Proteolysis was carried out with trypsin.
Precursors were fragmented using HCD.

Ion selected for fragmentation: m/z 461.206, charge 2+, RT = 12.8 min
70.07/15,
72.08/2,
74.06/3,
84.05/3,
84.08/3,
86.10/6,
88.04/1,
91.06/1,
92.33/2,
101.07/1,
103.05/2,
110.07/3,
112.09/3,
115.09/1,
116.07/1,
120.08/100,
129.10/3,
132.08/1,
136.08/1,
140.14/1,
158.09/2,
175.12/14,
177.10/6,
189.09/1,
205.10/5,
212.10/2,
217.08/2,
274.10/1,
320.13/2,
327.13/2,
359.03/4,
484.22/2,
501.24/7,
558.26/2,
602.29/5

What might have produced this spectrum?
FGDTPNDR - 95%

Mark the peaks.
| m/z | ion |
|---|---|
| 175.12 | y1 |
| 501.24 | y4 |
| 602.29 | y5 |
| 205.10 | b2 |
| 320.13 | b3 |
| 158.09 | y1-NH3 |
| 484.22 | y4-NH3 |
| 177.10 | a2 |
| 189.09 | int DT-CO |
| 212.10 | int PN |
| 217.08 | int DT |
| 274.10 | int GDT |
| 327.13 | int PND |
| 70.07 | Imm-P |
| 74.06 | Imm-T |
| 88.04 | Imm-D |
| 112.09 | Imm-R-NH3 |
| 120.08 | Imm-F |